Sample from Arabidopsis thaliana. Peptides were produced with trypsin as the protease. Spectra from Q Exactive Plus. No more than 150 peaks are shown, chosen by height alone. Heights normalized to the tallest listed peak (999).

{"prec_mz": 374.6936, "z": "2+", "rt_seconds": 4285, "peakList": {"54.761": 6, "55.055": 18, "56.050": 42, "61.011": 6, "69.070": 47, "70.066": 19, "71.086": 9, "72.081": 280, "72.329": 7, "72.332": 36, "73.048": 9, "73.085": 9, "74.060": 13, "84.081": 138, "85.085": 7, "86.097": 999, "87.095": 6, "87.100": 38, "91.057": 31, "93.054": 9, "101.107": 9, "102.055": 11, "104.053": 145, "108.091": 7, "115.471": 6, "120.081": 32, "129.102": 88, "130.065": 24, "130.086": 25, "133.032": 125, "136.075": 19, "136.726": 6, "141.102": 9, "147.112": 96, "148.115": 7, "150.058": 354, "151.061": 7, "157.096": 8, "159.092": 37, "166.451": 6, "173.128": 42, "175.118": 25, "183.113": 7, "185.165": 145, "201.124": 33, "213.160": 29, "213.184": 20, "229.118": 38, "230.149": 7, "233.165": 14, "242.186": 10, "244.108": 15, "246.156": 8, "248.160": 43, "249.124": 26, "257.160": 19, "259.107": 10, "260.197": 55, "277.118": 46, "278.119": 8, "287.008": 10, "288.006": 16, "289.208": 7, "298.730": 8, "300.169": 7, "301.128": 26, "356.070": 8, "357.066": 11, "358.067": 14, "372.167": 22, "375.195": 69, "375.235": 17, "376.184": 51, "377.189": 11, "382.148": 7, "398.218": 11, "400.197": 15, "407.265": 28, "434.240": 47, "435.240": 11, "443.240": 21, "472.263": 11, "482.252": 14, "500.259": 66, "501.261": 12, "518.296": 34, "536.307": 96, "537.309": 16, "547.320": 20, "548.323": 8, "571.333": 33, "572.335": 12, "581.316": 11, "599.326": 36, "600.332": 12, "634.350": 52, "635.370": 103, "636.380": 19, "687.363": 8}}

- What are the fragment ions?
  y1: 150.058
immonium V: 72.081
immonium M: 104.053
immonium K-NH3: 84.081
b5: 500.259
immonium W: 159.092
b6: 599.326
a6: 571.333
int. GWG: 301.128
y2: 249.124
int. AGWG: 372.167
b4: 443.240
b3: 257.160
int. GWGV: 400.197
b5-H2O: 482.252
b6+i: 600.332
b5+i: 501.261
a6+i: 572.335
a5: 472.263
b6-H2O: 581.316
a1: 101.107
b2-NH3: 183.113
y1+i: 151.061
b6(2+): 300.169
immonium K-NH3+i: 85.085

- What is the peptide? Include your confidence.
  #1 KAGWGVM [0.95]

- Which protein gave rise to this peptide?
  Bifunctional enolase 2/transcriptional activator (ENO2, P25696), residues 371 to 377; the same sequence is also encoded elsewhere (other genes: 2).

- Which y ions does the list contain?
  y1 and y2.